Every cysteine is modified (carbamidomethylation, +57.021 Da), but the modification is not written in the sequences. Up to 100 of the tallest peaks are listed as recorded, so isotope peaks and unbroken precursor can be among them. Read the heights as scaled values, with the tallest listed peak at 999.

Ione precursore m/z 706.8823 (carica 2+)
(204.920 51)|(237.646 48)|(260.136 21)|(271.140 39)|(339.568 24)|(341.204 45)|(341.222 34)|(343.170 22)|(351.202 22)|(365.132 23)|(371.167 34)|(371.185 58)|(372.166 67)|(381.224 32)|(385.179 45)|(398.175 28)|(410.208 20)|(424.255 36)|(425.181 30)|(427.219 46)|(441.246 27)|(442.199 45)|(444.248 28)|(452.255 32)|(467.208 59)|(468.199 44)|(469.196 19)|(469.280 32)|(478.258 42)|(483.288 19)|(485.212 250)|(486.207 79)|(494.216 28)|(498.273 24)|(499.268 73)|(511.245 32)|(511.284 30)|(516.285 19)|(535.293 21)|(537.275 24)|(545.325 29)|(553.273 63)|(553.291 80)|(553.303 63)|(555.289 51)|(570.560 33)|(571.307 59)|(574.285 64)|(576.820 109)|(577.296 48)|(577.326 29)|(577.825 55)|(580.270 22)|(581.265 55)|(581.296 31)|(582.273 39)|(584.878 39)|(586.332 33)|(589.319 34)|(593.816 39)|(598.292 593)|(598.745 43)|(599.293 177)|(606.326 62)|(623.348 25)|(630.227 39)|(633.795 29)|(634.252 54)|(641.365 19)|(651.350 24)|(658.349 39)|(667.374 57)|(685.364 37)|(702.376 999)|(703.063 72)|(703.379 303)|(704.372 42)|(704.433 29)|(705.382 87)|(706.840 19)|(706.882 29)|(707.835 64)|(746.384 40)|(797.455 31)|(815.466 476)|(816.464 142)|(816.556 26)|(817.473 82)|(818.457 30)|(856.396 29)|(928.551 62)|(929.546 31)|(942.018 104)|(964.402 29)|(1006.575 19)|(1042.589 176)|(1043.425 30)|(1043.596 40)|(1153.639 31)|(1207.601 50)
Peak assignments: 271.14 int(AAQ), 343.17 a4, 371.17 b4, 469.28 int(QNII), 485.21 b5, 516.29 y6-H2O, 576.82 y12-H2O²⁺, 577.33 y12-H2O²⁺+i, 581.27 b6-NH3, 582.27 b6-NH3+i, 598.29 b6, 599.29 b6+i, 702.38 y8, 703.38 y8+i, 706.88 precursor²⁺, 797.46 y9-H2O, 815.47 y9, 816.46 y9+i, 817.47 y9+2i, 928.55 y10, 929.55 y10+i, 1042.59 y11, 1043.60 y11+i, 1153.64 y12-NH3
Proposed sequence: [+43.0058]-GAAQNIIPASTGAAK (40%)
Neutral mass: 1411.750 Da

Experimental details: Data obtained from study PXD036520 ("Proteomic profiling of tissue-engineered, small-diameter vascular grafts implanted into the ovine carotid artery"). The sample is from Ovis aries. Protease: trypsin. Acquired on timsTOF Pro.